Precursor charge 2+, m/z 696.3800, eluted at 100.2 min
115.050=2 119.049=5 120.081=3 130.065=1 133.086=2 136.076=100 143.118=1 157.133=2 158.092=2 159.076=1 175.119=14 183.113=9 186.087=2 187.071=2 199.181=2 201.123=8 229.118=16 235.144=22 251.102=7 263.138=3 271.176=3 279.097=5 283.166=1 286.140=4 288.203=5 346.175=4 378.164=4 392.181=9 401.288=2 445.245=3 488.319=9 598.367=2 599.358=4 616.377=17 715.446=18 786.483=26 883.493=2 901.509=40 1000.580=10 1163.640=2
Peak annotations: y1 +R 175.119, y2 +I 288.203, y3 +L 401.288, y4 +S 488.319, y5 +Q 616.377, y6 +V 715.446, y7 +A 786.483, y8 +D 901.509, y9 +V 1000.580, y10 +Y 1163.640, b2 +LD 229.118, b3 +Y 392.181, y1-NH3 158.092, y2-NH3 271.176, y5-H2O 598.367, y8-H2O 883.493, a2 201.123, int(DA-CO) 159.076, int(DA) 187.071, int(YV-CO) 235.144, int(DY-CO) 251.102, int(YV) 263.138, int(DY) 279.097, int(VDA) 286.140, int(DYV) 378.164, imm Y 136.076
Matches:
  LDYVDAVQSLIR (confidence 99%)
Formula: C62H102N16O20 | Mass error: -0.1 ppm | Order not shown by the fragments: L1-D2

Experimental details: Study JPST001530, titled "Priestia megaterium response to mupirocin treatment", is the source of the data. The sample analysed here came from Priestia megaterium NBRC 15308 = ATCC 14581. Sample conditions: strain: NBRC 15308 (ATCC 14581). The digestion used trypsin. Measurements were performed with Q Exactive as the instrument.